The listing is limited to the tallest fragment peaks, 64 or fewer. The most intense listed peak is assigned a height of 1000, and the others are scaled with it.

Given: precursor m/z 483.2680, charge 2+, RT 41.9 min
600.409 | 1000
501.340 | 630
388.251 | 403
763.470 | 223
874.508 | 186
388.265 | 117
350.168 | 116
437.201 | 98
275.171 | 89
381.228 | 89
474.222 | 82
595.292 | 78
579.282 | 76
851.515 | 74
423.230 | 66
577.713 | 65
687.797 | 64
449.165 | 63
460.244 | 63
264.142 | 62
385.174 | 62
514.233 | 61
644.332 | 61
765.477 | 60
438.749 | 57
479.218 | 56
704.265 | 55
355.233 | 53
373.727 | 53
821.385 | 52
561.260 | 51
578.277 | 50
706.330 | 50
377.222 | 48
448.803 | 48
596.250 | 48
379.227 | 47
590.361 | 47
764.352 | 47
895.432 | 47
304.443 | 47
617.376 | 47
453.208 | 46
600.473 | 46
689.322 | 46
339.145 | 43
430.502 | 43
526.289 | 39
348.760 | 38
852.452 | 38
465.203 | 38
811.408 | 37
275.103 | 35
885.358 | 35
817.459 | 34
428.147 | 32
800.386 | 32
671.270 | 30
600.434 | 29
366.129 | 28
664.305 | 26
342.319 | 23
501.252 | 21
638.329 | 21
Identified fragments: {"275.171": "y2 +QK", "388.251": "y3 +I", "501.340": "y4 +I", "600.409": "y5 +V", "763.470": "y6 +Y", "366.129": "b3 +N(+0.98)SY", "465.203": "b4 +V", "578.277": "b5 +I", "373.727": "y6-NH3 2+", "561.260": "b5-NH3", "437.201": "a4", "350.168": "int SYV", "355.233": "int IIQ"}
Suggested sequence: N(+0.98)SYVIIQK
Estimated confidence: 95%
PTMs: deamidation on N1
Theoretical neutral mass: 964.5229 Da
Share of listed intensity explained: 51%
Backbone bonds with an ion: 5 of 7
Species: Flavobacterium johnsoniae

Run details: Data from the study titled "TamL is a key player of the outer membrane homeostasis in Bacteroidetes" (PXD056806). The sample was prepared from Flavobacterium johnsoniae. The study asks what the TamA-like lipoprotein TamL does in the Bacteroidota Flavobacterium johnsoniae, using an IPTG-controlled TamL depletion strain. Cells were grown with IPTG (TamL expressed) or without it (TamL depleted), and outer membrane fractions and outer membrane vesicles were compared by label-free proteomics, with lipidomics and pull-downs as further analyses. The sample: medium: CYE medium. The protease used was trypsin. Instrument used: timsTOF Pro.